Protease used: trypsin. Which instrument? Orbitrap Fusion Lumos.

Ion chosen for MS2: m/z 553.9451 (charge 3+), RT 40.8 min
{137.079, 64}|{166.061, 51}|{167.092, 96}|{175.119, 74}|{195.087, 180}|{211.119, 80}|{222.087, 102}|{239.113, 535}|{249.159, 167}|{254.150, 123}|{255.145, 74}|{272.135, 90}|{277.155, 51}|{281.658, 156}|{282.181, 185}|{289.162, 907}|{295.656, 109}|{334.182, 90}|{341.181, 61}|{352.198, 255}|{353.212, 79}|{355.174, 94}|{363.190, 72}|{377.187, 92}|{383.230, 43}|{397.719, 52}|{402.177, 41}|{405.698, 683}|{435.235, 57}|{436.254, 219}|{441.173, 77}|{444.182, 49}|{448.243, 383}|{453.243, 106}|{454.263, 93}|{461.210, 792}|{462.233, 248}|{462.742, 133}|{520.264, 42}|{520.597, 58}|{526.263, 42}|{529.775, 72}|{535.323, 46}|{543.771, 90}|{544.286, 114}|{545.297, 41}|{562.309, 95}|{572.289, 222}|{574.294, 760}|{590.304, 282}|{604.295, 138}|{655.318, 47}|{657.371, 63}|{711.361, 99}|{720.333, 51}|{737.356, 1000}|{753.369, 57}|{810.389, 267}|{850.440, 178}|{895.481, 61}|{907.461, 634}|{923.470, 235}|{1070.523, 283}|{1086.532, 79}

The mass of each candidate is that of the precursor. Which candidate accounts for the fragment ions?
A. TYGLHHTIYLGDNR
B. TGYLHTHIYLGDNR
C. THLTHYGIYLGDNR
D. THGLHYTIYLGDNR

Selected: C, THLTHYGIYLGDNR.

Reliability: 99%
Labelled peaks: 175.119 is y1, 211.119 is a2, 239.113 is b2, 249.159 is int(IY-CO), 272.135 is y2-NH3, 277.155 is int(IY), 289.162 is y2, 295.656 is b5²⁺, 352.198 is b3, 377.187 is b6²⁺, 402.177 is int(THY), 405.698 is b7²⁺, 435.235 is b4-H2O, 444.182 is y4-NH3, 453.243 is b4, 461.210 is y4, 520.264 is y13³⁺, 520.597 is y13³⁺+i, 543.771 is b9²⁺, 562.309 is a5, 572.289 is b5-H2O, 574.294 is y5, 590.304 is b5, 604.295 is y10²⁺, 711.361 is y12²⁺, 720.333 is y6-NH3, 737.356 is y6, 753.369 is b6, 810.389 is b7, 850.440 is y7, 895.481 is a8, 907.461 is y8, 923.470 is b8, 1070.523 is y9, 1086.532 is b9